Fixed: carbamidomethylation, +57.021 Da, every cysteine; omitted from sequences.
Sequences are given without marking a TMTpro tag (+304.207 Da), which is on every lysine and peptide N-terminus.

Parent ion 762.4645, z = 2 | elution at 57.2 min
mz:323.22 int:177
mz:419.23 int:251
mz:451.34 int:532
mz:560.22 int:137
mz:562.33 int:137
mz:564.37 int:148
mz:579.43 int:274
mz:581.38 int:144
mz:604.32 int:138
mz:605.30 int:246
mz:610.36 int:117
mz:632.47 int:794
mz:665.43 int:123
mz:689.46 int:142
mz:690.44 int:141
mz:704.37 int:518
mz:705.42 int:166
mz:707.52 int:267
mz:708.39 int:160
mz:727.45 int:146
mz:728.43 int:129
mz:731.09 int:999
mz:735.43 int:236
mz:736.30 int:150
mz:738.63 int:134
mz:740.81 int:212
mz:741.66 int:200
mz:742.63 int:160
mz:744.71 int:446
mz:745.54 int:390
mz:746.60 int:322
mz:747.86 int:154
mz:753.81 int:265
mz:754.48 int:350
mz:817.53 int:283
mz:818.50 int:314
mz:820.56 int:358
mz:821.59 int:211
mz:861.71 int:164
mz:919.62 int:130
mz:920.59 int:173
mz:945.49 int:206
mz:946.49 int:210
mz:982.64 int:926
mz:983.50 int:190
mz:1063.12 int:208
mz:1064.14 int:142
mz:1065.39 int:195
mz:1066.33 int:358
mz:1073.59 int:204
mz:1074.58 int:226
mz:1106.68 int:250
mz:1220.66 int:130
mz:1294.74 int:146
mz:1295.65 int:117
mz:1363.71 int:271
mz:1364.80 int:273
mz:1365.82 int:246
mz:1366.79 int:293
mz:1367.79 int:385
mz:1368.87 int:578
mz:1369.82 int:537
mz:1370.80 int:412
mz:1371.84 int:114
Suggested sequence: NWVLQQK
Match confidence: 99%
Elemental formula: C58[13C]14H116N14[15N]4O17; Calculated monoisotopic mass: 1522.9117 Da; Share of listed intensity explained: 23%; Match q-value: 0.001; Measured neutral mass: 1522.914 Da; Order not fixed by the main ion series: none
Interpreted peaks: 419.23: b1, 451.34: y1, 579.43: y2, 605.30: b2, 689.46: y3-H2O, 704.37: b3, 705.42: b3 13C, 707.52: y3, 708.39: y3 13C, 817.53: b4, 820.56: y4, 821.59: y4 13C, 919.62: y5, 945.49: b5, 1073.59: b6

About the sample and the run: The sample originates from Homo sapiens. Peptides were produced with trypsin as the protease. Acquisition: CID on Orbitrap Eclipse. Fragment m/z values are accurate only to about 0.5.